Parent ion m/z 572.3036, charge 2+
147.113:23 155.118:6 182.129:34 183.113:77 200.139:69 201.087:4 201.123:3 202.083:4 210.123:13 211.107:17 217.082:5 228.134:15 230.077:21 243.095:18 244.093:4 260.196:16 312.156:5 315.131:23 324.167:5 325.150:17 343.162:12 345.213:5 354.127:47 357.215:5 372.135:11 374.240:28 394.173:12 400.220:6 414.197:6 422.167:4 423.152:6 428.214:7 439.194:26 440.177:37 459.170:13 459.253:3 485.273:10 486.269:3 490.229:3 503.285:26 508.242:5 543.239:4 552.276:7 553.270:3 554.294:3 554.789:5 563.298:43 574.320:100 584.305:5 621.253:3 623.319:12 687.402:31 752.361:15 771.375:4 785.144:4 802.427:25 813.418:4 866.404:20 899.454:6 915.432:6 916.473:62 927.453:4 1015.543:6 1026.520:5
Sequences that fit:
  QVNDIAENIK - 0.99
Modified residues: none; Molecular formula: C48H82N14O18; Precursor error: -0.4 ppm; Intensity explained: 69%; Protein: Uncharacterized protein (Bd2211, Q6ML12); Observed mass: 1142.593 Da
Peaks accounted for:
y1: 147.113
y2: 260.196
y3: 374.240
y4: 503.285
y5: 574.320
y6: 687.402
y7: 802.427
y8: 916.473
y9: 1015.543
b2: 228.134
y3-NH3: 357.215
y4-H2O: 485.273
y8-NH3: 899.454
b2-H2O: 210.123
b2-NH3: 211.107
b3-H2O: 324.167
b3-NH3: 325.150
b4-H2O: 439.194
b4-NH3: 440.177
b5-H2O: 552.276
b6-H2O: 623.319
b7-H2O: 752.361
b8-H2O: 866.404
a2: 200.139
p-H2O++: 563.298
AE internal: 201.087
ND-CO internal: 202.083
ND internal: 230.077
EN internal: 244.093
AEN internal: 315.131
NDI internal: 343.162
NDIA internal: 414.197
IAEN internal: 428.214

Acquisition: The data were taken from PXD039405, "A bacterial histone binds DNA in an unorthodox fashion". Experimental condition: organism: Bdellovibrio bacteriovorus; material: cells; extract: whole cell extract; method: Q Exactive, HCD, 120 min gradient. The proteins had been digested by trypsin. For these spectra the fragmentation method was HCD.